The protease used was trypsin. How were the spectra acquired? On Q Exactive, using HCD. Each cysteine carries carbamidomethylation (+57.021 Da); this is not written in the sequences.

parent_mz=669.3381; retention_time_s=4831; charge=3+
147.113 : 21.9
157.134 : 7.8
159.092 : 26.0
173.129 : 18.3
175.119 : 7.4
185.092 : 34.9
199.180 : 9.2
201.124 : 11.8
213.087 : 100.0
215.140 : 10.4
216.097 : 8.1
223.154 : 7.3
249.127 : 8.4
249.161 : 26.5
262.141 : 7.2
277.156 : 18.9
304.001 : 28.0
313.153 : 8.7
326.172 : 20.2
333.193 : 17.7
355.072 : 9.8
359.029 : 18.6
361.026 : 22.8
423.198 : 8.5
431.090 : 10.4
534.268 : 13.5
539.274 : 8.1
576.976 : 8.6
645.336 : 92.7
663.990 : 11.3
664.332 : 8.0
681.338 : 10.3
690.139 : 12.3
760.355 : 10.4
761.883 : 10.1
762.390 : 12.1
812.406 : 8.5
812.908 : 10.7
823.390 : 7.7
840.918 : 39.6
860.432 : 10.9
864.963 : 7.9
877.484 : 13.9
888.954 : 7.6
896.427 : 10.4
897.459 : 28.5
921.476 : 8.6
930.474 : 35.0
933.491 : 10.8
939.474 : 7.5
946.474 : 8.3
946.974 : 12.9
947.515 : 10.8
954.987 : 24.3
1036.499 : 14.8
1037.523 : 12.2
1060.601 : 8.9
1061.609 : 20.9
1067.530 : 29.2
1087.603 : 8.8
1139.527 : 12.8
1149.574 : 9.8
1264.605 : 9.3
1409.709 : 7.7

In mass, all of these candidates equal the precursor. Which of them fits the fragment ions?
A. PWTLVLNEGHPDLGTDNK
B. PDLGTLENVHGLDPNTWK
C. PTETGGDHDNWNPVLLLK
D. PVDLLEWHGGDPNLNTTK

PDLGTLENVHGLDPNTWK, candidate B. Series b and y, matched ions: 2 for A, 17 for B, 2 for C and 2 for D.

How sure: 99%
Fragment ions: y1 at 147.113; immonium W at 159.092; a2 at 185.092; b2 at 213.087; int(TL) at 215.140; int(NT) at 216.097; int(PNT) at 313.153; b3 at 326.172; y2 at 333.193; int(HGLD) at 423.198; y9++ at 534.268; y5 at 645.336; b13++ at 681.338; y6 at 760.355; y13++ at 761.883; y13++ isotope at 762.390; y14++ at 812.406; y14++ isotope at 812.908; b8-NH3 at 823.390; y15++ at 840.918; y16-NH3++ at 888.954; y16++ at 897.459; b9-H2O at 921.476; y8 at 930.474; b9 at 939.474; y17-NH3++ at 946.474; y17-NH3++ isotope at 946.974; y17++ at 954.987; y9 at 1067.530; y10-NH3 at 1149.574; y12 at 1409.709